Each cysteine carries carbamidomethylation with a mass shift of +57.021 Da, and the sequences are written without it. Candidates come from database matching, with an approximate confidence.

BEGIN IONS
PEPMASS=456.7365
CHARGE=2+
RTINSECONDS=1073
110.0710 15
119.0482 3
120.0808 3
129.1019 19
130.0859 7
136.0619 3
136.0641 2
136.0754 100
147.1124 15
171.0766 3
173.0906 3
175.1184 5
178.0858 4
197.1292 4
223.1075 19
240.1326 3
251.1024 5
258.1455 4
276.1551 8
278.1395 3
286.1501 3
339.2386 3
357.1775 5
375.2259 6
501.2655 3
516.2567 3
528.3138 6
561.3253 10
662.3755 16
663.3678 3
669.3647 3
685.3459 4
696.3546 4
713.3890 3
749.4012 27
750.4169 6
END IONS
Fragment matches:
m/z 147.11: y(1)+
m/z 276.16: y(2)+
m/z 375.23: y(3)+
m/z 561.33: y(5)+
m/z 662.38: y(6)+
m/z 749.40: y(7)+
m/z 251.10: b(2)+
m/z 129.10: y(1)-H2O+
m/z 130.09: y(1)-NH3+
m/z 258.15: y(2)-H2O+
m/z 223.11: a(2)+
m/z 136.08: Imm-Y
Likeliest peptide: YSTSVVEK
Estimated confidence: near certain
Not ruled out: none
Theoretical neutral mass: 911.4600 Da
Precursor error: -1.7 ppm
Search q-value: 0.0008
Observed mass: 911.458 Da

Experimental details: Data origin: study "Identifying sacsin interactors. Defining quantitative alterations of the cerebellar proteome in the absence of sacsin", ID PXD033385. Species in the dataset: Homo sapiens and Mus musculus. The sample: strain: C57BL/6; material: cerebellum; genotype: wild type; extract: whole tissue lysate (8 M urea); method: Orbitrap Exploris 480. The proteins were cleaved with trypsin. Fragmentation method: HCD.